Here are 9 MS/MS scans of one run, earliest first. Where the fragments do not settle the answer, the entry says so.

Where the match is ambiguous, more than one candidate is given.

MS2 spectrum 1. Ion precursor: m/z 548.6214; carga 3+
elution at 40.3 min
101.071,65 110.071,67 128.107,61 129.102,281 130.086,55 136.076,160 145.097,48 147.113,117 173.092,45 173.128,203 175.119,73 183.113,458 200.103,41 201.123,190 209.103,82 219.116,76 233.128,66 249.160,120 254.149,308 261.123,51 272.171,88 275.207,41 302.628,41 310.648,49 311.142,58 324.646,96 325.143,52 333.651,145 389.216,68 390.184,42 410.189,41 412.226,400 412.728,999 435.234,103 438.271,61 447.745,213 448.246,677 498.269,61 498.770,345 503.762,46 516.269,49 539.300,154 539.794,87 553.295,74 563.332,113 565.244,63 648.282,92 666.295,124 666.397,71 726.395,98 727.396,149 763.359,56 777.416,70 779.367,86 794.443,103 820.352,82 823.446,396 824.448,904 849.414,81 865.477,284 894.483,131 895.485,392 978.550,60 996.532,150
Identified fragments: {"147.113": "y1", "275.207": "y2", "438.271": "y3", "553.295": "y4", "794.443": "y6", "865.477": "y7", "209.103": "b2", "565.244": "b5", "666.295": "b6", "333.651": "b6^2", "129.102": "y1-H2O", "130.086": "y1-NH3", "777.416": "y6-NH3", "648.282": "b6-H2O", "324.646": "b6-H2O^2", "101.071": "imm. Q", "110.071": "imm. H", "136.076": "imm. Y"}
ID: AHQNNTLAQLDYKK
How sure: confident
Lower-ranked matches: none in contention
Probable second peptide in the scan: VTAPYKYPR, charge 2, m/z 547.80; its peaks: y1 175.119, b2 201.123, y2 272.171, y3 435.234, y4 563.332, y5 726.395, y6 823.446, y7 894.483

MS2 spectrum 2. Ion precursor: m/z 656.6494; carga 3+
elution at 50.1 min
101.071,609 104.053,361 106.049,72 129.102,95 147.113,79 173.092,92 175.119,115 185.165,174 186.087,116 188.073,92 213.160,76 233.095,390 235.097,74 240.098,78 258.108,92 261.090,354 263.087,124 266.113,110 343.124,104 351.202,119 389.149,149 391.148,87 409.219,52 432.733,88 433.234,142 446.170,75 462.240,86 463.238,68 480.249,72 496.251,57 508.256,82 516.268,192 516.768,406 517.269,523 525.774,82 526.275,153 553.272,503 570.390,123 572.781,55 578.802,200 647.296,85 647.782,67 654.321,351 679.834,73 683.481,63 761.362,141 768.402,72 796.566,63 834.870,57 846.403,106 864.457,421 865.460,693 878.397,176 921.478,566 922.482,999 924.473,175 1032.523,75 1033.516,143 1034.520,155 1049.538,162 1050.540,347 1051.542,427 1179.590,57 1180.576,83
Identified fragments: {"147.113": "y1", "578.802": "y9^2", "679.834": "y11^2", "761.362": "y12^2", "878.397": "y14^2", "213.160": "b2", "129.102": "y1-H2O", "846.403": "y14-CH4SO^2", "185.165": "a2", "101.071": "imm. Q", "104.053": "imm. M"}
ID: VLSM[+15.9949]YSDPEQREQEIK
How sure: probable
Lower-ranked matches: none in contention
Probable second peptide in the scan: MEQGPLTGSYAR, charge 2, m/z 655.31; its peaks: y1 175.119, b2 261.090, b3 389.149, y3 409.219, b4 446.170, y4 496.251, y5 553.272, y6 654.321, y8 864.457, y9 921.478, y10 1049.538

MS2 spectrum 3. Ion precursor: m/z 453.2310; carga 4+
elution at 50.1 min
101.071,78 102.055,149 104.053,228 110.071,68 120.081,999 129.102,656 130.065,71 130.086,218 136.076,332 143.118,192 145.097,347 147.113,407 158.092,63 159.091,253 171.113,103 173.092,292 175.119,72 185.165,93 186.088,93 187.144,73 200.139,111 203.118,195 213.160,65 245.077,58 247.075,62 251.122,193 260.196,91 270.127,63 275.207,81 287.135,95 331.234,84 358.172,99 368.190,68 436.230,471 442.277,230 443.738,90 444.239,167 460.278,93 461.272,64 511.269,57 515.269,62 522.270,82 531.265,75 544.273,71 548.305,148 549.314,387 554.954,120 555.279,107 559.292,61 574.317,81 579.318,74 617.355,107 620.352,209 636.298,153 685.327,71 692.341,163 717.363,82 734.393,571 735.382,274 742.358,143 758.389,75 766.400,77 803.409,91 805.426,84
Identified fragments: {"147.113": "y1", "260.196": "y2", "331.234": "y3", "460.278": "y4", "574.317": "y5", "766.400": "y14^2", "511.269": "y14^3", "554.954": "y15^3", "129.102": "y1-H2O", "130.086": "y1-NH3", "515.269": "y10-NH3^2", "579.318": "y11-NH3^2", "251.122": "a2", "102.055": "imm. E", "104.053": "imm. M", "120.081": "imm. F"}
ID: FMDEIKKGTDANEALK
How sure: probable
Lower-ranked matches: none in contention

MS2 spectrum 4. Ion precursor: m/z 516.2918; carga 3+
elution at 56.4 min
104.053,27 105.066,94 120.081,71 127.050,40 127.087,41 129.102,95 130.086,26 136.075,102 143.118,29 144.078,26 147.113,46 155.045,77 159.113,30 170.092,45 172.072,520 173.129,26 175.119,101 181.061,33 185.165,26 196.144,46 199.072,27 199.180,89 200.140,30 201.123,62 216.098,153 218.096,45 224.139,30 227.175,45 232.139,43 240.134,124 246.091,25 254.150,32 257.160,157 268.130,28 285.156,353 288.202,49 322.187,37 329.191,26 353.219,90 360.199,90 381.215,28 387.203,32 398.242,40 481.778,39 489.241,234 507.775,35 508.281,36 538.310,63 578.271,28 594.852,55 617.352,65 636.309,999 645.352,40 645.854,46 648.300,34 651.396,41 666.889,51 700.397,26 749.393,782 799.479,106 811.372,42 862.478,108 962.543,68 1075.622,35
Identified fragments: {"175.119": "y1", "1075.622": "y9", "538.310": "y9^2", "594.852": "y10^2", "651.396": "y11^2", "246.091": "b2", "218.096": "a2", "104.053": "imm. M"}
ID: NMLIVESLTDKKR
How sure: probable
Lower-ranked matches: none in contention
Probable second peptide in the scan: GNILFEQGR, charge 2, m/z 517.27; its peaks: b2 172.072, y2 232.139, b3 285.156, y3 360.199, b4 398.242, y4 489.241, y5 636.309, y6 749.393, y7 862.478

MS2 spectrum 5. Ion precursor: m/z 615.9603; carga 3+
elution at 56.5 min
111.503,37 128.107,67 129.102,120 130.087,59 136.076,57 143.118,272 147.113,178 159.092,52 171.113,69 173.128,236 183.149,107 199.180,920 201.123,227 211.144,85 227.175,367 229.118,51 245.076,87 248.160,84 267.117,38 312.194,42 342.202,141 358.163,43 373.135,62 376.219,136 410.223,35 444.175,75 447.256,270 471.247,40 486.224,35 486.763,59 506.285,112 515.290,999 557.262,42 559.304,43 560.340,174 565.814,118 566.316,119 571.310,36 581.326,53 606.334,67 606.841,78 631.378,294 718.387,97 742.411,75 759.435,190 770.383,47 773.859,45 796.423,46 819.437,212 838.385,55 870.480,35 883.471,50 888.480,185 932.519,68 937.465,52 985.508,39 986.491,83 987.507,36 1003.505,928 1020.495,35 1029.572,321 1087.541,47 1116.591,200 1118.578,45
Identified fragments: {"147.113": "y1", "796.423": "y7", "1087.541": "y9", "773.859": "y13^2", "838.385": "y14^2", "171.113": "b2", "129.102": "y1-H2O", "130.087": "y1-NH3", "143.118": "a2", "136.076": "imm. Y", "159.092": "imm. W"}
ID: GIEDGTWYQGTAKYEK
How sure: probable
Lower-ranked matches: none in contention
Probable second peptide in the scan: ILDEQAIAGATK, charge 2, m/z 615.34; its peaks: b2 227.175, y2 248.160, b3 342.202, y4 376.219, y5 447.256, b4 471.247, y6 560.340, y7 631.378, y8 759.435, y9 888.480, y10 1003.505, y11 1116.591

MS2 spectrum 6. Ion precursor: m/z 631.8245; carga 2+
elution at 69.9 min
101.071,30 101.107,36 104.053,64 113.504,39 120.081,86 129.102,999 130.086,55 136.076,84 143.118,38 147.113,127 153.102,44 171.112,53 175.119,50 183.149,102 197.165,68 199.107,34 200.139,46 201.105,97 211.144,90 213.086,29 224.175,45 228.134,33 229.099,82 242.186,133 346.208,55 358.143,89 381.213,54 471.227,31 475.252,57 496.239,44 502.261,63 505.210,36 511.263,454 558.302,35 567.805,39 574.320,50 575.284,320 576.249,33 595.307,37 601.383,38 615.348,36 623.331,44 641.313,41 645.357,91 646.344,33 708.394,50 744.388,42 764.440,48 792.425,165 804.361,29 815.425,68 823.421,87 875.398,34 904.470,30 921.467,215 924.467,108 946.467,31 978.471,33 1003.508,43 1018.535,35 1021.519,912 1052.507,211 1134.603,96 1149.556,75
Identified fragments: {"147.113": "y1", "346.208": "y3", "475.252": "y4", "574.320": "y5", "645.357": "y6", "792.425": "y7", "921.467": "y8", "1052.507": "y9", "1149.556": "y10", "575.284": "y10^2", "211.144": "b2", "471.227": "b4", "129.102": "y1-H2O", "130.086": "y1-NH3", "183.149": "a2", "358.143": "int PME", "505.210": "int PMEF", "576.249": "int PMEFA", "101.071": "imm. Q", "101.107": "imm. K", "104.053": "imm. M", "120.081": "imm. F"}
ID: LPMEFAVEAQK
How sure: confident
Lower-ranked matches: none in contention
Probable second peptide in the scan: KLPTDLVDSFK, charge 2, m/z 631.85; its peaks: b2 242.186, y3 381.213, y4 496.239, y5 595.307, y6 708.394, y7 823.421, y8 924.467, y9 1021.519, y10 1134.603

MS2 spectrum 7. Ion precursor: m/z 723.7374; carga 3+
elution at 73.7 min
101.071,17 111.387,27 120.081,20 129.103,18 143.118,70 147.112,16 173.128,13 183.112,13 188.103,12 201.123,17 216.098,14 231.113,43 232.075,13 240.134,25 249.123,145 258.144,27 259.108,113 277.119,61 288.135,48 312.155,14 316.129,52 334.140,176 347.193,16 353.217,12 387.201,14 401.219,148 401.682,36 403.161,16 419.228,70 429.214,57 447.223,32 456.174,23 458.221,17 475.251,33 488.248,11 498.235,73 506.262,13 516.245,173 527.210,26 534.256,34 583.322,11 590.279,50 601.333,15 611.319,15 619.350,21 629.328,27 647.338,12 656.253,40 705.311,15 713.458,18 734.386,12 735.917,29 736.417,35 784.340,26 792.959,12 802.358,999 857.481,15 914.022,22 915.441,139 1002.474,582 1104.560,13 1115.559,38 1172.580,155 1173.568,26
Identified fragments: {"147.112": "y1", "713.458": "y6", "735.917": "y13^2", "216.098": "b2", "129.103": "y1-H2O", "258.144": "y2-H2O", "188.103": "a2", "101.071": "imm. Q", "120.081": "imm. F", "736.417": "y13^2 iso1"}
ID: NTQLEIPFKGNVDPVKLEK
How sure: possible
Lower-ranked matches: none in contention

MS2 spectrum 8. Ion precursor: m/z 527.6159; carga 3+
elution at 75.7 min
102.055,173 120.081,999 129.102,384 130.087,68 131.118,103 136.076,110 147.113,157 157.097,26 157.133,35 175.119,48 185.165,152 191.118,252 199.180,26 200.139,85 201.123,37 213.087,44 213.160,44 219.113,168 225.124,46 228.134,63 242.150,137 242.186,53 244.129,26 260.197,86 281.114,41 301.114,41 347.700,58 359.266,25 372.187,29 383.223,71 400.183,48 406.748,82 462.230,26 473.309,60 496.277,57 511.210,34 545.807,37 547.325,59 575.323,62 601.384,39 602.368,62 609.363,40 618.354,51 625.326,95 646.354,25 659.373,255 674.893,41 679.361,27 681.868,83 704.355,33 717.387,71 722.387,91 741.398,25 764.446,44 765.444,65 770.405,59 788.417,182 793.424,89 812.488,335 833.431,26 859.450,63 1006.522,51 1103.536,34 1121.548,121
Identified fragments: {"147.113": "y1", "260.197": "y2", "359.266": "y3", "473.309": "y4", "659.373": "y6", "788.417": "y7", "859.450": "y8", "1006.522": "y9", "1121.548": "y10", "625.326": "y11^2", "681.868": "y12^2", "717.387": "y13^2", "219.113": "b2", "575.323": "b5", "722.387": "b6", "793.424": "b7", "129.102": "y1-H2O", "130.087": "y1-NH3", "242.186": "y2-H2O", "770.405": "y7-H2O", "1103.536": "y10-H2O", "191.118": "a2", "547.325": "a5", "185.165": "int VI-CO", "213.160": "int VI", "244.129": "int KD", "301.114": "int GEN", "400.183": "int GENV", "102.055": "imm. E", "120.081": "imm. F"}
ID: FALKDFAEGENVIK
How sure: confident
Lower-ranked matches: none in contention

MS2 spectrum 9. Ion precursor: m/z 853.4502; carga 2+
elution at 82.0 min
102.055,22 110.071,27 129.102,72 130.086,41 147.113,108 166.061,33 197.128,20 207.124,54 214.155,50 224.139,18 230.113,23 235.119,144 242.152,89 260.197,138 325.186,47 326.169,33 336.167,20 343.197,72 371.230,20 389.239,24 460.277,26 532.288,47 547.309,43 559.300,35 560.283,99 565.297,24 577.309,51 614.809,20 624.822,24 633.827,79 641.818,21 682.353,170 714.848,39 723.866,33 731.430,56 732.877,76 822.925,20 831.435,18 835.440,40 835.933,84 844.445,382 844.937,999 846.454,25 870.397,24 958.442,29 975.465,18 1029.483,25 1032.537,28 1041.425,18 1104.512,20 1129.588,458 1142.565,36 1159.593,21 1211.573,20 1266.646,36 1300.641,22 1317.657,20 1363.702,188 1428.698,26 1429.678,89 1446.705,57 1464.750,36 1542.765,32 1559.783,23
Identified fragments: {"147.113": "y1", "260.197": "y2", "389.239": "y3", "460.277": "y4", "547.309": "y5", "731.430": "y7", "846.454": "y8", "1032.537": "y9", "1129.588": "y10", "565.297": "y10^2", "1266.646": "y11", "633.827": "y11^2", "1363.702": "y12", "682.353": "y12^2", "1464.750": "y13", "732.877": "y13^2", "242.152": "b2", "343.197": "b3", "577.309": "b5", "975.465": "b8", "1159.593": "b10", "1317.657": "b12", "1446.705": "b13", "1559.783": "b14", "129.102": "y1-H2O", "130.086": "y1-NH3", "371.230": "y3-H2O", "624.822": "y11-H2O^2", "224.139": "b2-H2O", "325.186": "b3-H2O", "326.169": "b3-NH3", "559.300": "b5-H2O", "560.283": "b5-NH3", "958.442": "b8-NH3", "1029.483": "b9-NH3", "1142.565": "b10-NH3", "614.809": "b11-H2O^2", "1300.641": "b12-NH3", "1428.698": "b13-H2O", "1429.678": "b13-NH3", "714.848": "b13-H2O^2", "1542.765": "b14-NH3", "214.155": "a2", "844.445": "prec-H2O^2", "844.937": "prec-NH3^2", "207.124": "int PH-CO", "235.119": "int PH", "336.167": "int TPH", "102.055": "imm. E", "110.071": "imm. H"}
ID: QLTPHPWDALSAELK
How sure: confident
Lower-ranked matches: none in contention

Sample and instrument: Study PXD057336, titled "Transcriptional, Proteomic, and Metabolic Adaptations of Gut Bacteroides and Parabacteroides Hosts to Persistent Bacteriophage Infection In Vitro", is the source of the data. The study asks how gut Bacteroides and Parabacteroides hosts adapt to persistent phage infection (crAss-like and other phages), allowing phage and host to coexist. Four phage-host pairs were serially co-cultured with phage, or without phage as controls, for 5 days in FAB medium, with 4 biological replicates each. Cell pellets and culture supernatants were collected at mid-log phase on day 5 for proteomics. Pellets and lyophilized supernatants were lysed in SDS/TEAB, reduced with DTT, alkylated with IAA and trypsin-digested on S-Trap columns. 1D nanoLC-MS/MS ran on a 75 cm C18 column with a 140 min gradient on an Orbitrap Exploris 480, top-15 DDA. Proteins were subjected to digestion with trypsin. Instrument used: Orbitrap Exploris 480. Fragmentation used: HCD.